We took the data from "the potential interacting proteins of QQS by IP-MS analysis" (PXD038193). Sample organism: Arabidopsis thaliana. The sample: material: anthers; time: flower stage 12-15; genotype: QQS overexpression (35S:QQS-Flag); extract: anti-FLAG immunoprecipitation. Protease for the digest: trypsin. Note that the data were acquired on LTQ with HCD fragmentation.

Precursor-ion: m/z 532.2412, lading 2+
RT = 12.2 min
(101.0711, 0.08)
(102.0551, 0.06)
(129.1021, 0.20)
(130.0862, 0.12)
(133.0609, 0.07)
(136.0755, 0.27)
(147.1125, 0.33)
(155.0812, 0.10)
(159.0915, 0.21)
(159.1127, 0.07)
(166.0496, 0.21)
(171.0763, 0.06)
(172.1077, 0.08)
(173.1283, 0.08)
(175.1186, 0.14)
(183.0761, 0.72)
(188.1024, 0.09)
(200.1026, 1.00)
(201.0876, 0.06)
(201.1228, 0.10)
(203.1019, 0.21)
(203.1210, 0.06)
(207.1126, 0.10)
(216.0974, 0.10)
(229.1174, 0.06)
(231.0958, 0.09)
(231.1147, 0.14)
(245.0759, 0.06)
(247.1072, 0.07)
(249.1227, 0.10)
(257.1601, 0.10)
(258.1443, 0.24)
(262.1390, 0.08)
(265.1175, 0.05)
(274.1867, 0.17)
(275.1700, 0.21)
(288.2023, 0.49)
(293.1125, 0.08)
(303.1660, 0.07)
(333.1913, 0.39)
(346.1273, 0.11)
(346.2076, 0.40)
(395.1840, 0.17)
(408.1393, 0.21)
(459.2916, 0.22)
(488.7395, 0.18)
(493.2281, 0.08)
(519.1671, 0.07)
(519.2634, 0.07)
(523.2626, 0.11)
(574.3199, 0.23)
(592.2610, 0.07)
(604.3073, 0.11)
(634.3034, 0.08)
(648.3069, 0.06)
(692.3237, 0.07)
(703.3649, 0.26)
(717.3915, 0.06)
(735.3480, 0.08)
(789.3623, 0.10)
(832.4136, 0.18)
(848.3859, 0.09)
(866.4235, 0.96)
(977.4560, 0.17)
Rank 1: NTAEEAWDK
Certainty: fairly confident
Runners-up: none
Chemical formula: C45H66N12O18; Mass error: +5.7 ppm; Explained intensity: 13%; Backbone bonds with an ion: 5 of 8; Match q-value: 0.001; Measured neutral mass: 1062.468 Da; Order taken from the database: N1-T2, A3-E4, A6-W7
Fragment assignments: 147.1125 y1 | 159.0915 imm. W | 129.1021 y1-H2O | 130.0862 y1-NH3 | 216.0974 b2 | 848.3859 y7 | 188.1024 a2 | 262.1390 y2 | 519.2634 y4 | 648.3069 y5 | 102.0551 imm. E
Probably mixed in: TEDLSQDVR (2+, m/z 531.76): 175.1186 y1 | 274.1867 y2 | 346.1273 b3 | 604.3073 y5 | 717.3915 y6 | 832.4136 y7